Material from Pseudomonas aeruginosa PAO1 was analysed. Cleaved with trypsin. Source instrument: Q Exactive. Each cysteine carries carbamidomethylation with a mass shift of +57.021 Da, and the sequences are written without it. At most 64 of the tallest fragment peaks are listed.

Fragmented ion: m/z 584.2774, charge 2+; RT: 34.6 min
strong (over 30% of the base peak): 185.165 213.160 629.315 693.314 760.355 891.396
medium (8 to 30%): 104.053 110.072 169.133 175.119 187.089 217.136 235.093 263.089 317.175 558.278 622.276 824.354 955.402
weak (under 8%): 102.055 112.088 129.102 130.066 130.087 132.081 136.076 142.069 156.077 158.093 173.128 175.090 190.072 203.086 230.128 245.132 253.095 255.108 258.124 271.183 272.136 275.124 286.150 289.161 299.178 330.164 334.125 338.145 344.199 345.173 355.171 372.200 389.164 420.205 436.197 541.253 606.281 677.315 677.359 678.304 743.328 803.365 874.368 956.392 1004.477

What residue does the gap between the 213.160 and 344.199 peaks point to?
A residue mass of 131.040, that of methionine (M), matches the observed gap of 131.039.

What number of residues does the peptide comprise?
9 residues.

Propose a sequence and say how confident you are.
1. VLMMAWM(ox)NR | 95%

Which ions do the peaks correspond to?
104.053 imm(M), 112.088 imm(R-NH3), 158.093 y1-NH3+, 175.090 internal-MA-CO, 175.119 y1+, 185.165 a2+, 203.086 internal-MA, 213.160 b2+, 217.136 internal-LM-CO, 230.128 internal-AW-CO, 235.093 internal-MM-CO, 245.132 internal-LM, 258.124 internal-AW, 263.089 internal-MM, 272.136 y2-NH3+, 289.161 y2+, 334.125 internal-MMA, 344.199 b3+, 372.200 y3-CH4SO+, 389.164 internal-MAW, 436.197 y3+, 558.278 y4-CH4SO+, 622.276 y4+, 629.315 y5-CH4SO+, 693.314 y5+, 760.355 y6-CH4SO+, 824.354 y6+, 891.396 y7-CH4SO+, 955.402 y7+, 1004.477 y8-CH4SO+

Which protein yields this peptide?
Phosphoribosyl-AMP cyclohydrolase (hisI, Q9HUB7), residues 28 to 36.